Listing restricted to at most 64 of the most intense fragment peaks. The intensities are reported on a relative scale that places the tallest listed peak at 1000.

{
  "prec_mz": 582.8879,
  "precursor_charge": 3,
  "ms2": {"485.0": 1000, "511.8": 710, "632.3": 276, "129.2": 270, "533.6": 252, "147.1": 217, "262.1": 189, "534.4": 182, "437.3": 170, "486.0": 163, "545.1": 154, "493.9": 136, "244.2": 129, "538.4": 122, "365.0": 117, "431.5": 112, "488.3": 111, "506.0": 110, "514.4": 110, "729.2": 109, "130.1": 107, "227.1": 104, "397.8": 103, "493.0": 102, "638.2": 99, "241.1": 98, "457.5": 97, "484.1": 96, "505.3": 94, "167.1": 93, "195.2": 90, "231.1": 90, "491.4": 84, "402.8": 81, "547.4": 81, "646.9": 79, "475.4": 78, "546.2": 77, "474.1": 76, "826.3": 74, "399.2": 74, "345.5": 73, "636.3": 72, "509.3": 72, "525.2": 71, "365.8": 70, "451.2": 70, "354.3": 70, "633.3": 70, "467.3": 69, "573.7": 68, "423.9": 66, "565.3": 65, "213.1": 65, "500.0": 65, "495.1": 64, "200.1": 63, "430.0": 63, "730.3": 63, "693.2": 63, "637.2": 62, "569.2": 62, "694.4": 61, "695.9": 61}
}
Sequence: EEAKES(ph)PS(ph)PSGPEDK
Confidence: confident, 99%
Modified residues: phosphorylation on S6 and phosphorylation on S8
Monoisotopic mass: 1745.6434 Da
Precursor mass error: -0.9 ppm
Protein match: MAP7 domain-containing protein 1 (Map7d1, A2AJI0)
Species: Mus musculus
Observed mass: 1745.642 Da
Order taken from the database: E1-S8, P12-E13
Explained peaks: {"y1": 147.1, "a2": 231.1, "b2-H2O": 241.1, "y2": 262.1, "y7 2+": 365.0, "y4": 488.3, "b9-H3PO4 2+": 509.3, "y5": 545.1, "b5-H2O": 569.2, "y6": 632.3, "y6 isotope": 633.3, "y13-H3PO4 2+": 695.9, "y7": 729.2, "y7 isotope": 730.3}

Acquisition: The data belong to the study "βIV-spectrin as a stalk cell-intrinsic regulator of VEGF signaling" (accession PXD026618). organism=Mus musculus. Sample details: material: endothelial cells; extract: phosphopeptide enrichment, TiO2. Instrument | Orbitrap Fusion Lumos. Fragments were measured at unit resolution, so match them within 0.5 m/z.